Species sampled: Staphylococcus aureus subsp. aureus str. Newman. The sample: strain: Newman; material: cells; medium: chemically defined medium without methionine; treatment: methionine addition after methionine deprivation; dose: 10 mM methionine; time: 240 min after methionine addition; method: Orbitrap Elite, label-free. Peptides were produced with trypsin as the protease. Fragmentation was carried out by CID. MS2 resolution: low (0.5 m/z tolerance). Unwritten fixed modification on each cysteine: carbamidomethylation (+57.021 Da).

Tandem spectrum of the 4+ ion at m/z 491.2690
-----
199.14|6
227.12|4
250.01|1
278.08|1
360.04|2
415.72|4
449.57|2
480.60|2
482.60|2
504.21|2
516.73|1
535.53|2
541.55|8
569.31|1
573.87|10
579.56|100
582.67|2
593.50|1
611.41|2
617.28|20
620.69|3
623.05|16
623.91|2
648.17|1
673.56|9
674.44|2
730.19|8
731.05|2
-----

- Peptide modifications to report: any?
  The answer is no.

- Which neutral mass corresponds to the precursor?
  Multiplying (m/z − 1.00728) by 4 gives a neutral mass of 1961.047 Da.

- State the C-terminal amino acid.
  That is lysine (K).

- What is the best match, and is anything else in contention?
  LLNYITPDKVHVMYAGK (0.99)

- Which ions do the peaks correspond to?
  623.05 = y11 2+; 415.72 = y11 3+; 673.56 = y12 2+; 449.57 = y12 3+; 730.19 = y13 2+; 541.55 = y14 3+; 227.12 = b2; 617.28 = b5; 199.14 = a2; 579.56 = b10 2+ or y15 3+

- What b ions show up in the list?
  b2 and b5.

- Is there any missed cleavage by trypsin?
  1, namely after K9.